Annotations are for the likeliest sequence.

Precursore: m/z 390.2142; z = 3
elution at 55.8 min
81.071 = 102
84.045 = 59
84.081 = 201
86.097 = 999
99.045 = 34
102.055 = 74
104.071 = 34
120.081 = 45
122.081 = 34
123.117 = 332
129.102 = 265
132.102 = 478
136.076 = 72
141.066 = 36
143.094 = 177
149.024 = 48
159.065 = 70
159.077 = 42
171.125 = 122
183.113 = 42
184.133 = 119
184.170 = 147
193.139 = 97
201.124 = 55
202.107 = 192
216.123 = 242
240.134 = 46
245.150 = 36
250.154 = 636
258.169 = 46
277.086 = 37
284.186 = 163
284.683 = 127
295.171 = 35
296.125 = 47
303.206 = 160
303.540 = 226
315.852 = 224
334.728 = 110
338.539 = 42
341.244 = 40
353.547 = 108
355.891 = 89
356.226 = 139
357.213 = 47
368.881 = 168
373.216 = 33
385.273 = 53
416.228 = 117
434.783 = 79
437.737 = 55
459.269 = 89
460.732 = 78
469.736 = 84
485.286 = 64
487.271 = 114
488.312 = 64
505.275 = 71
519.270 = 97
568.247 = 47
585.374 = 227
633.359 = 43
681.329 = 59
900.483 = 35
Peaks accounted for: 132.10 -> y1 +L, 488.31 -> y4 +KEV, 277.09 -> b2 +M(+15.99)E, 568.25 -> b4 +KY, 681.33 -> b5 +L, 469.74 -> b7++ +KE, 519.27 -> b8++ +V, 460.73 -> b7-H2O++, 368.88 -> precursor-CH4SO+++, 357.21 -> int(KEV), 84.05 -> E-H2O immonium, 84.08 -> K-NH3 immonium, 86.10 -> L/I immonium, 102.06 -> E immonium, 136.08 -> Y immonium
Assignment: M(+15.99)EKYLKEVL [0.99]
Modified residues: oxidation on M1; Molecular formula: C53H89N11O16S; Calculated mass: 1167.6209 Da; Precursor error: -0.2 ppm; Species: Homo sapiens; Observed mass: 1167.621 Da; Stretches of unproven order: M1-E2, K3-Y4, K6-E7

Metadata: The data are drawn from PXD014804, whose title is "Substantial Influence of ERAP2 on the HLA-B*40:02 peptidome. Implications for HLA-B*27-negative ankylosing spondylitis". The biological source of the sample is Homo sapiens. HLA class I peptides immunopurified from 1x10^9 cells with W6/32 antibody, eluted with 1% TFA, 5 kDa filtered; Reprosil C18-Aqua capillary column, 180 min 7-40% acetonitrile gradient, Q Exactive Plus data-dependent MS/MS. Recorded for this sample: strain: HMy2.C1R transfected with HLA-B*40:02; material: B lymphoblastoid cells; extract: HLA class I-bound peptides (W6/32 immunoaffinity, acid elution). Undigested sample; no protease applied. Fragmentation mode: HCD.